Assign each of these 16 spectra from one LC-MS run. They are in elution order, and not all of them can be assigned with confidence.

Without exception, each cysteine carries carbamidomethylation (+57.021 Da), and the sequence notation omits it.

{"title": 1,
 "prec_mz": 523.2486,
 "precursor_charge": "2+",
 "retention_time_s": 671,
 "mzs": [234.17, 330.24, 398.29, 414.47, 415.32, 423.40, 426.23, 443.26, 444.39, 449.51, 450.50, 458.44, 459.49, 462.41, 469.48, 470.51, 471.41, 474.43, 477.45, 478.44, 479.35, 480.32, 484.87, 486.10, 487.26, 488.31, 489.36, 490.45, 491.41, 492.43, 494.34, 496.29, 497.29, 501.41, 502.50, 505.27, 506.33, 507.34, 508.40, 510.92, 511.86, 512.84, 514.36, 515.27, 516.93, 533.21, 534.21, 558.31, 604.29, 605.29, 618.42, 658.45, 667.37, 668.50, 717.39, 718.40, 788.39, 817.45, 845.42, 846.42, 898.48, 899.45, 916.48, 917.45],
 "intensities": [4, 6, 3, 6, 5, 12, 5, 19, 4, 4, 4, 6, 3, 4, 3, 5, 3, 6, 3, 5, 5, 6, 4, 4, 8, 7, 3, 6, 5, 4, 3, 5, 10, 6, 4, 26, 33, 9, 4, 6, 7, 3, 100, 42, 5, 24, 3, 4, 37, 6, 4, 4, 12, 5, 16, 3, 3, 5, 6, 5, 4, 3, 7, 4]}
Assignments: nothing assigned
Shortlist: no peptide assigned

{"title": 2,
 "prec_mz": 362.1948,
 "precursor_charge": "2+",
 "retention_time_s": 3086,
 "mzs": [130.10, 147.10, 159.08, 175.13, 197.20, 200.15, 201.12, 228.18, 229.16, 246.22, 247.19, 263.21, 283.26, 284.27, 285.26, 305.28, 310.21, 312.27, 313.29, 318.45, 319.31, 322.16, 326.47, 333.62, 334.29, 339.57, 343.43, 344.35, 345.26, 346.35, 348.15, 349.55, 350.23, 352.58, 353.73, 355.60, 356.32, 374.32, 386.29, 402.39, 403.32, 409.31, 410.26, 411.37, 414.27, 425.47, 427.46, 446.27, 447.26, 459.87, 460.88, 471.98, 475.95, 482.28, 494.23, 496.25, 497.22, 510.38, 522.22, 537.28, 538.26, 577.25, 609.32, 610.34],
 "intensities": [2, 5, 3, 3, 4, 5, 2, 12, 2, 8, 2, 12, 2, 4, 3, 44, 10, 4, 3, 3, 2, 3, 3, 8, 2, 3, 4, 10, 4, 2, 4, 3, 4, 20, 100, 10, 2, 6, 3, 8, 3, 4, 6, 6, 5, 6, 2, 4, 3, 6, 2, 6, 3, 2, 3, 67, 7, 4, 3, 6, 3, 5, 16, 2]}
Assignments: nothing assigned
Shortlist: no confident match

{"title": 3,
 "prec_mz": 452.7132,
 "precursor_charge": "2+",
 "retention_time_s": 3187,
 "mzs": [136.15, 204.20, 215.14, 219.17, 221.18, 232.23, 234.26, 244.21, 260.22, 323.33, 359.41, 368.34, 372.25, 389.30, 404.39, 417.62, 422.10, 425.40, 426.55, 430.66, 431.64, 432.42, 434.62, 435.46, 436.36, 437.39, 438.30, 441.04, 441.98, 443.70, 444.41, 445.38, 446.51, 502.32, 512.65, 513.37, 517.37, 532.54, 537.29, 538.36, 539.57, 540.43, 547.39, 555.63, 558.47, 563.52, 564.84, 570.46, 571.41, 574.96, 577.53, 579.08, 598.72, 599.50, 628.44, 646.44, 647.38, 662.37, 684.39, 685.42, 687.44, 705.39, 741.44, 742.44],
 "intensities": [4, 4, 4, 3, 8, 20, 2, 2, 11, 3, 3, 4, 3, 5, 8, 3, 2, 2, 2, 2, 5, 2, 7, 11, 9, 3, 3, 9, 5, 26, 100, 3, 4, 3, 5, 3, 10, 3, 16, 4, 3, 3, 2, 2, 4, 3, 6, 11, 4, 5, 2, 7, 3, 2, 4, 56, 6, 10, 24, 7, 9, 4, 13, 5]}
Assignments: {"y_2": 234.26, "y_5": 537.29, "y_6": 684.39, "y_7": 741.44, "b_2": 221.18, "b_3": 368.34, "b_5": 540.43, "y_5-H2O++": 260.22, "p-H2O++": 443.70, "y_5 isotope": 538.36, "y_6 isotope": 685.42, "y_7 isotope": 742.44}
Shortlist:
#1 YGFTAMSK	0.70

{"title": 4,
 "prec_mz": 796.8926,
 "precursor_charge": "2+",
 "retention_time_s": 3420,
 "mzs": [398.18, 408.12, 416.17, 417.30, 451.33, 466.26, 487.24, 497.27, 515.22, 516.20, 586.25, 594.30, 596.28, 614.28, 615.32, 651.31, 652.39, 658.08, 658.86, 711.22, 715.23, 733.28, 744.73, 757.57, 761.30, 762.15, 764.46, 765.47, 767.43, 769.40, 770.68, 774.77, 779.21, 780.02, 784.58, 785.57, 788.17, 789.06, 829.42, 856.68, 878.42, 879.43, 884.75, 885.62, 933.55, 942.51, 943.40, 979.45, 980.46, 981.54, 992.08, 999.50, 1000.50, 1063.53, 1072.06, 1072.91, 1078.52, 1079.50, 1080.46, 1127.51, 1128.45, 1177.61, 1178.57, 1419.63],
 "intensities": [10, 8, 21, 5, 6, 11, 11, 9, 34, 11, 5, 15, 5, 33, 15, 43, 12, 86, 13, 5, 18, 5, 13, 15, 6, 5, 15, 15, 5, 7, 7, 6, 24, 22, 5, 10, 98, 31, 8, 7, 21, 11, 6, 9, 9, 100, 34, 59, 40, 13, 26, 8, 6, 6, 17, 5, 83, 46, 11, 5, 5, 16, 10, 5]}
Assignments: {"y_6": 764.46, "y_7": 878.42, "b_4": 487.24, "b_6": 658.08, "b_7": 715.23, "b_8": 829.42, "b_10": 1063.53, "b_11++": 596.28, "p-H2O++": 788.17, "y_7 isotope": 879.43}
Shortlist:
#1 DLEEGNGNPHQVKR	0.40

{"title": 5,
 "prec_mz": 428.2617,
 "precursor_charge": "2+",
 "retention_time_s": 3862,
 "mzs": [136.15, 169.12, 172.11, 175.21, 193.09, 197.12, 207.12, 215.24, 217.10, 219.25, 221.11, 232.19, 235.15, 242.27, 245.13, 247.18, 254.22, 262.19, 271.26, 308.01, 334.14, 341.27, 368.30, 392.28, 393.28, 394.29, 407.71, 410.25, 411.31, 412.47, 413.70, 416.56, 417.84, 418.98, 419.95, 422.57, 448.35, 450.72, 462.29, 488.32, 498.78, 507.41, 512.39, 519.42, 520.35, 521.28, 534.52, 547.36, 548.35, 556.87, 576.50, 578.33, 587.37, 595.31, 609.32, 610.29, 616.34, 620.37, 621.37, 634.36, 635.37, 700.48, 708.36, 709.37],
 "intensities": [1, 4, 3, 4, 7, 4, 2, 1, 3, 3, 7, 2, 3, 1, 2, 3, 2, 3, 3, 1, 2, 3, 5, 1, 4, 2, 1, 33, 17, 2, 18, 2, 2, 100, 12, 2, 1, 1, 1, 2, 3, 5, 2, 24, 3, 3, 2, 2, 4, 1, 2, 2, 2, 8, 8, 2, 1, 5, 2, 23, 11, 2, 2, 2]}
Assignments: nothing assigned
Shortlist: none found

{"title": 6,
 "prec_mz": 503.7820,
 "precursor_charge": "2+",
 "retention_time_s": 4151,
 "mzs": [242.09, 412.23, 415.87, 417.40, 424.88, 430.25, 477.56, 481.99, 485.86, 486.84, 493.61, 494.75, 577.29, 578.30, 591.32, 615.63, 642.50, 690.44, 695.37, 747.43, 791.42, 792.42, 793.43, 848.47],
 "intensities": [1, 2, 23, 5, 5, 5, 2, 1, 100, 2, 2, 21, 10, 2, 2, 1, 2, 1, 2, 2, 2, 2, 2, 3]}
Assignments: {"y_5": 577.29, "y_7": 747.43, "y_8": 848.47, "y_8++": 424.88, "b_5": 430.25, "y_8-H2O++": 415.87, "b_3-H2O": 242.09, "b_5-H2O": 412.23, "p-H2O++": 494.75, "y_5 isotope": 578.30}
Shortlist:
#1 ASTGLPSFVK	0.90
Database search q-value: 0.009; Residues whose order the peaks leave open: A1-S2, G4-L5, P6-K10

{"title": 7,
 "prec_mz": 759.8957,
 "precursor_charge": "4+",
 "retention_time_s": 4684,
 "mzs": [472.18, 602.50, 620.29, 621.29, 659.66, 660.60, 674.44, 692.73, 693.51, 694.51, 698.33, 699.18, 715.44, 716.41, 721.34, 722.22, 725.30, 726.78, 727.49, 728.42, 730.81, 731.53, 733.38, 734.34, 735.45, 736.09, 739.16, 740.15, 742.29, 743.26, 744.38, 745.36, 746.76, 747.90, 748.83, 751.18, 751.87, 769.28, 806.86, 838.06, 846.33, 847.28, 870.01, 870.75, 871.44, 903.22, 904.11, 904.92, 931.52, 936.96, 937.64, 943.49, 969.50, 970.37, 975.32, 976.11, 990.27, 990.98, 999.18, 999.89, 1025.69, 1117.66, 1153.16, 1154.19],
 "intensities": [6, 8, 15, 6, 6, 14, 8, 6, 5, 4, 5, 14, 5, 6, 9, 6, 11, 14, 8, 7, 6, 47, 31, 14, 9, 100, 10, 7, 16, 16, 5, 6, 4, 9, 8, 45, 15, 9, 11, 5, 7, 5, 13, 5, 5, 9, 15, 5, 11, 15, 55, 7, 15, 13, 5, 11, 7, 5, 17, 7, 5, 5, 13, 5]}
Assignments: nothing assigned
Shortlist: no peptide assigned

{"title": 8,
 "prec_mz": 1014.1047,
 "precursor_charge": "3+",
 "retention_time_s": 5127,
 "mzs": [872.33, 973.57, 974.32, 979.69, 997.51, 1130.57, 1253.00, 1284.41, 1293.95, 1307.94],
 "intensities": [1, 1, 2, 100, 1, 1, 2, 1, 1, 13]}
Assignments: nothing assigned
Shortlist: no reliable match

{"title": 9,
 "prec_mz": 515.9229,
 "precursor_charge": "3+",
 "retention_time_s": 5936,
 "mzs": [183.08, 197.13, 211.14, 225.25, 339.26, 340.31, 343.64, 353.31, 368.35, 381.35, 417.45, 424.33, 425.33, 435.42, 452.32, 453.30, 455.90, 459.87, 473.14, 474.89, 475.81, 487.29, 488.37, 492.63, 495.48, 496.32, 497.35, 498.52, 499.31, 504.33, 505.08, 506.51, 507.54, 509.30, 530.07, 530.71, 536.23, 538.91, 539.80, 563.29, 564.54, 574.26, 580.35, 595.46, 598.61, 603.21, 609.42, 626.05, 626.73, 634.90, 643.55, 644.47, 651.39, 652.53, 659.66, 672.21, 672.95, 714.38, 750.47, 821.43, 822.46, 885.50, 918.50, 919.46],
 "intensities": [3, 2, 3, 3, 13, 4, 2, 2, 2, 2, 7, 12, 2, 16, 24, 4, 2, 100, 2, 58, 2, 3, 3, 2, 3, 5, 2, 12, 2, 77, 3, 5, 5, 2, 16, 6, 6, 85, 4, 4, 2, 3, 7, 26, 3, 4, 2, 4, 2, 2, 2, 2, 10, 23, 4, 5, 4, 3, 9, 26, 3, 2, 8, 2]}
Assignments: {"y_6++": 343.64, "y_8++": 474.89, "y_9++": 538.91, "y_10++": 595.46, "y_11++": 652.53, "y_11+++": 435.42, "b_8++": 488.37, "b_3-H2O": 339.26, "b_4-H2O": 452.32, "b_5-H2O": 580.35, "y_9-H2O++ or y_9-NH3++": 530.07}
Shortlist:
#1 ELNLQDFDHLSSK	0.95
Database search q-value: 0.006; Residues whose order the peaks leave open: E1-L2, D6-F7, H9-K13

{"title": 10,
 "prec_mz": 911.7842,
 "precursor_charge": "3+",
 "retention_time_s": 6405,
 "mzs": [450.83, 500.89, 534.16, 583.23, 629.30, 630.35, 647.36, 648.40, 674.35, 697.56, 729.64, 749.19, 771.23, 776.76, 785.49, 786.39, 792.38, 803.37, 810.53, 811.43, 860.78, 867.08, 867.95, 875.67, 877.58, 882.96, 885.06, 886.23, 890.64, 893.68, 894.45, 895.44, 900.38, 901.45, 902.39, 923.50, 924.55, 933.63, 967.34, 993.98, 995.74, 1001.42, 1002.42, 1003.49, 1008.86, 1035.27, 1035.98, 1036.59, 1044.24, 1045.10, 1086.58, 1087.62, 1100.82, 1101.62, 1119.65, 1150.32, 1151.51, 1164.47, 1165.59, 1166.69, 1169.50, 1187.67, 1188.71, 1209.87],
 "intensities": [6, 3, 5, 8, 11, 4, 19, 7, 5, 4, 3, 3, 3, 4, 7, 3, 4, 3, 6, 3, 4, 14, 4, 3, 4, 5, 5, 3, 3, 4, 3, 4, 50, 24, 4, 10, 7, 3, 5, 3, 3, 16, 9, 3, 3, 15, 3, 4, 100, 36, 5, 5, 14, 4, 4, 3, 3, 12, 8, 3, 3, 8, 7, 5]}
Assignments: nothing assigned
Shortlist: not identified

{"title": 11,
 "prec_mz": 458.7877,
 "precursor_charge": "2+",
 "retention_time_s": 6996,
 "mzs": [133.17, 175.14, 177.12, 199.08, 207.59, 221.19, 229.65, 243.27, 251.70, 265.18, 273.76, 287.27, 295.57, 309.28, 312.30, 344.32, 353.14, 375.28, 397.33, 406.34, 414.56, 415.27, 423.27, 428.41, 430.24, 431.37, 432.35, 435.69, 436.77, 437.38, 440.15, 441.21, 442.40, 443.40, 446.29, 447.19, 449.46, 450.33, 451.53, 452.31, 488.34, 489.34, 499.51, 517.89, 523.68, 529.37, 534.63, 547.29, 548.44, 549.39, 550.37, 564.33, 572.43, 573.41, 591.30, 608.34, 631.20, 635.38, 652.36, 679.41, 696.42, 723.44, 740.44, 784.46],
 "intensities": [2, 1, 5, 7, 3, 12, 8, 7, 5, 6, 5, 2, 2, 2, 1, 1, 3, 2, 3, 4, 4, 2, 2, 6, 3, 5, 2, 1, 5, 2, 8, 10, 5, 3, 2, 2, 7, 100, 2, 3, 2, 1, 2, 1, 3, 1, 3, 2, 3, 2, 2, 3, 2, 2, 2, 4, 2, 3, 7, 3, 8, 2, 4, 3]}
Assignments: nothing assigned
Shortlist: no reliable match

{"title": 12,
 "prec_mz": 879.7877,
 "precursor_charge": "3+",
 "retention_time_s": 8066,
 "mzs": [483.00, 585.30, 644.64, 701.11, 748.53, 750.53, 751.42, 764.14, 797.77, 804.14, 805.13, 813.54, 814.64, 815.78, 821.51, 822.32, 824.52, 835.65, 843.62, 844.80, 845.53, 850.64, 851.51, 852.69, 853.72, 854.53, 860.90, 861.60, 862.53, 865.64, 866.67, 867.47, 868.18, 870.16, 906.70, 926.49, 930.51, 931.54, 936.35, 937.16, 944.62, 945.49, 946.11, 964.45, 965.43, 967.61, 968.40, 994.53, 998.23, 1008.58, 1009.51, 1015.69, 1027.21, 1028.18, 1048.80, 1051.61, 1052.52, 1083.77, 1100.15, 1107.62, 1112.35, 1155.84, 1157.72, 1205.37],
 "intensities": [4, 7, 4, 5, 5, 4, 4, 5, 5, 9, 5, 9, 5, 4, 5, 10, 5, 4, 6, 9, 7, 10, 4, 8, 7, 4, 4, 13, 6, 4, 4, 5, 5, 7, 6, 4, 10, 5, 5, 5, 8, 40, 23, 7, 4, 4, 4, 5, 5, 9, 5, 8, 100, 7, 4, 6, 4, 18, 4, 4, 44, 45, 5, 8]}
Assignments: nothing assigned
Shortlist: unassigned

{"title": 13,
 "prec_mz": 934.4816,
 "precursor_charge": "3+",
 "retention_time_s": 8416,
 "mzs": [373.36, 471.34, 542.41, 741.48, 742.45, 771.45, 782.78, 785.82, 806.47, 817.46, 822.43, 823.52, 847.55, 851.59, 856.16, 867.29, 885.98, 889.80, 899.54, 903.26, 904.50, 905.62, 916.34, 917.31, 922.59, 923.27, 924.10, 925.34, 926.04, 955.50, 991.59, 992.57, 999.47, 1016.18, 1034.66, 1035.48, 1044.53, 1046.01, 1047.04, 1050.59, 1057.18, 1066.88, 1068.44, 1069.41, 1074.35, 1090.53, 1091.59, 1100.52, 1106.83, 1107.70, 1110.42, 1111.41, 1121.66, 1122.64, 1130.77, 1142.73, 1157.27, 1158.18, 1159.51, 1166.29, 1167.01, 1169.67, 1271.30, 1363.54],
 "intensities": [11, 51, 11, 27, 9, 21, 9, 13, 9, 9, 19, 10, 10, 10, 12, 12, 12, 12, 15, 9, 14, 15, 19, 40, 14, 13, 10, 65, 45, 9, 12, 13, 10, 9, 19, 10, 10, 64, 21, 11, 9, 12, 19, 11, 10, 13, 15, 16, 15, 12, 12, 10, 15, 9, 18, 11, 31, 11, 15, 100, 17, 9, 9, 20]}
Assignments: {"y_4": 471.34, "y_7": 771.45, "y_10": 1100.52, "y_16++": 867.29, "b_9": 955.50, "b_10": 1068.44, "b_11": 1169.67, "b_16++": 851.59, "b_19++": 1016.18, "b_22++": 1166.29, "b_24++": 1271.30, "b_10-H2O": 1050.59, "b_22-H2O++": 1157.27, "y_5 or b_5": 542.41, "b_21-H2O++ or y_21-H2O++": 1121.66, "y_21++ or b_21++": 1130.77, "b_10 isotope": 1069.41}
Shortlist:
#1 LVTVEGENLLTGNTFIDDVNDAPINK	0.90
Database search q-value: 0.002; Residues whose order the peaks leave open: L1-L9, G12-I16, D17-V19, N20-A22, P23-I24, N25-K26

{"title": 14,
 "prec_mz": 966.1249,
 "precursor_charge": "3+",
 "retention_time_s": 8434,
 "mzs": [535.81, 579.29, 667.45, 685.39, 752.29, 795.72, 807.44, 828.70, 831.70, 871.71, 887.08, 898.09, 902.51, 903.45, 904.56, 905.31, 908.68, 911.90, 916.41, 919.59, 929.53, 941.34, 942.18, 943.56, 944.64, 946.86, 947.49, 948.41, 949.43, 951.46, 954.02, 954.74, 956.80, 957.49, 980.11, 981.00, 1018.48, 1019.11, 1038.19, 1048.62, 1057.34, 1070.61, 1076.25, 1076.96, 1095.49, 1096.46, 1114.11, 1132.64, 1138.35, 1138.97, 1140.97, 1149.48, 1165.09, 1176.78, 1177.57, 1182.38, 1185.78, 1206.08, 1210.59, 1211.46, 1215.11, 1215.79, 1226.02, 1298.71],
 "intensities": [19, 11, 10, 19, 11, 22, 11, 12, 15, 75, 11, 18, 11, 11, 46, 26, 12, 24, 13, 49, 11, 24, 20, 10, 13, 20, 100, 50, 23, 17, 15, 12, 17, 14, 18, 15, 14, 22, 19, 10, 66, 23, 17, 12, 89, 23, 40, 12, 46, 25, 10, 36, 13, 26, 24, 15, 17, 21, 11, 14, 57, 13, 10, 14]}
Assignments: nothing assigned
Shortlist: no peptide assigned

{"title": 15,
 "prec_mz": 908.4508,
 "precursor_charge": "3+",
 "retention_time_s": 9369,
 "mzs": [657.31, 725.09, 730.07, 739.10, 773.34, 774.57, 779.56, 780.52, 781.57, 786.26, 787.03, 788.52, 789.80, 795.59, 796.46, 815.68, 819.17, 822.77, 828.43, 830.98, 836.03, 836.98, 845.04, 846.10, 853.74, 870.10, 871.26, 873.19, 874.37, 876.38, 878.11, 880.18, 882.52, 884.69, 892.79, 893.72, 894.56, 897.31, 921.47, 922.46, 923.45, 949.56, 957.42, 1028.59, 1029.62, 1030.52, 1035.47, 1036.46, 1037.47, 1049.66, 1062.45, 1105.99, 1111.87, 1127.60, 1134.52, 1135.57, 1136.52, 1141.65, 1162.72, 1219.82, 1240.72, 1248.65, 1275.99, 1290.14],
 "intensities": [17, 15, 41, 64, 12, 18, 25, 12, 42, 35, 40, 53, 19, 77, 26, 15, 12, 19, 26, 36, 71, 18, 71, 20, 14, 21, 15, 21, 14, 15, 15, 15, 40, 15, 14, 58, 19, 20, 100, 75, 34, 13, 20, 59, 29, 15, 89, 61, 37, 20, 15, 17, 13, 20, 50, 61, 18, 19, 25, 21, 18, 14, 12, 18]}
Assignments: nothing assigned
Shortlist: no confident match

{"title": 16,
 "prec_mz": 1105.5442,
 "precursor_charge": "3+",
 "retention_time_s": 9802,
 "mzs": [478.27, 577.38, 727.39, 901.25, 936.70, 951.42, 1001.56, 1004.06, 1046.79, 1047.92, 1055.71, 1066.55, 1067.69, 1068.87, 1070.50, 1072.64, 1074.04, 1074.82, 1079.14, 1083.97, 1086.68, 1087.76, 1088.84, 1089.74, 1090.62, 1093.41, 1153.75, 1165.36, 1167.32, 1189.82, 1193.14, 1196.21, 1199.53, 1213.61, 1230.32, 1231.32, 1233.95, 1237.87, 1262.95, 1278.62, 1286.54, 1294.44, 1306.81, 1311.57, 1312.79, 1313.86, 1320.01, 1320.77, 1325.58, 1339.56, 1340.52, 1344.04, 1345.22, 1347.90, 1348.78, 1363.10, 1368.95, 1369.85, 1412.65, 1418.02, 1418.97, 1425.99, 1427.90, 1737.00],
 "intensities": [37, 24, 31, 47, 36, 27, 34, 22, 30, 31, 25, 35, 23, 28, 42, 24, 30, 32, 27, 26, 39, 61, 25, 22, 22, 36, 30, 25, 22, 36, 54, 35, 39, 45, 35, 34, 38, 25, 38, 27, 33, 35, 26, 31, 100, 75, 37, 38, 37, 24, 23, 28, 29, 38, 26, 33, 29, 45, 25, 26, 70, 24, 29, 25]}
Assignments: {"y_4": 478.27, "y_5": 577.38, "y_9": 1066.55, "y_10": 1213.61, "y_22++": 1294.44, "y_23++": 1344.04, "b_7": 727.39, "b_12": 1325.58, "b_13": 1412.65, "b_18++": 1001.56, "b_25++": 1418.97, "y_18-H2O++": 1079.14, "b_22-H2O++": 1230.32, "y_8 or y_16++": 951.42, "b_23++ or y_11": 1312.79, "y_9 isotope": 1067.69}
Shortlist:
#1 MTPINAVGLELWSMTDEIVFDNFLVTDDK isolated at M+1	0.90
Residues whose order the peaks leave open: M1-A6, G8-W12, M14-I18, D21-L24, T26-K29

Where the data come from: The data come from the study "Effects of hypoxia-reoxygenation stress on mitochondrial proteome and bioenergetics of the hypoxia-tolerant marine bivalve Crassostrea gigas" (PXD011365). The sample material stems from Magallana gigas. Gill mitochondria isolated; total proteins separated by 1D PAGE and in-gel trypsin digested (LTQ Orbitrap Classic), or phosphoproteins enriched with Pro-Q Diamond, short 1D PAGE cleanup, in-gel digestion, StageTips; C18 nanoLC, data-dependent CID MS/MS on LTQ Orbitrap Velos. Recorded for this sample: material: gill mitochondria; extract: phosphoprotein-enriched mitochondrial proteins. Cleaved with trypsin. Fragmentation by CID. MS2 resolution: low (0.5 m/z tolerance).